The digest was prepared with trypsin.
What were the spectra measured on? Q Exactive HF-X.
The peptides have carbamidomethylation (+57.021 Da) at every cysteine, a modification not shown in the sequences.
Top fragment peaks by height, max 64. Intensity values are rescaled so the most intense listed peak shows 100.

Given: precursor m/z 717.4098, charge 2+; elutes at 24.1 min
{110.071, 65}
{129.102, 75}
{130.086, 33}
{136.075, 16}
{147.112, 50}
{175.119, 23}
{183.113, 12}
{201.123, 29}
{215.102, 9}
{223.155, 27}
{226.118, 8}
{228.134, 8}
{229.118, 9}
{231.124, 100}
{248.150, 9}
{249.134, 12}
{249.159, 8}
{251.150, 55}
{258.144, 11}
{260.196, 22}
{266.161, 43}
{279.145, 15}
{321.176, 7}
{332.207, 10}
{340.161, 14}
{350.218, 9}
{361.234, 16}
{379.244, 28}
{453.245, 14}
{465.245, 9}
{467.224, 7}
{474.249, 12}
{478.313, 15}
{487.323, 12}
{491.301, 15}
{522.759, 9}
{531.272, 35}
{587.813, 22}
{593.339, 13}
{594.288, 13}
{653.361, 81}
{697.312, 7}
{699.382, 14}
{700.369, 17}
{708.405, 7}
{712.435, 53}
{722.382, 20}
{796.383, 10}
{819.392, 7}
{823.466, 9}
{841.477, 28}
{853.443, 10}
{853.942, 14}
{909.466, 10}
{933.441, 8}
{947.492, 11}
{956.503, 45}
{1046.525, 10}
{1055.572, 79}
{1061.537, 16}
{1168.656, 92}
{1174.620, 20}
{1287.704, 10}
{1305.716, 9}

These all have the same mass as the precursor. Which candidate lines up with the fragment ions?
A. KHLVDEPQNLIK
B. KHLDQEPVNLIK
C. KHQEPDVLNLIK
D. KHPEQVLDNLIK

Answer: A (KHLVDEPQNLIK). Looking at matched b and y ions, we get 22 for A, 16 for B, 14 for C and 14 for D.

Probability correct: 99%
Peaks accounted for: 110.071 H immonium, 129.102 y(1)-H2O, 130.086 y(1)-NH3, 147.112 y(1), 215.102 VD internal, 223.155 HL-CO internal, 226.118 PQ internal, 228.134 NL internal, 248.150 b(2)-H2O, 249.134 b(2)-NH3, 251.150 HL internal, 260.196 y(2), 266.161 b(2), 340.161 PQN internal, 350.218 HLV internal, 361.234 b(3)-H2O, 379.244 b(3), 453.245 PQNL internal, 465.245 b(8)-H2O 2+, 474.249 b(8) 2+, 478.313 b(4), 487.323 y(4), 522.759 b(9)-NH3 2+, 531.272 b(9) 2+, 587.813 b(10) 2+, 593.339 b(5), 653.361 y(11) 2+, 708.405 prec-H2O 2+, 712.435 y(6), 722.382 b(6), 823.466 y(7)-H2O, 841.477 y(7), 947.492 b(8), 956.503 y(8), 1055.572 y(9), 1061.537 b(9), 1168.656 y(10), 1174.620 b(10), 1287.704 b(11), 1305.716 y(11)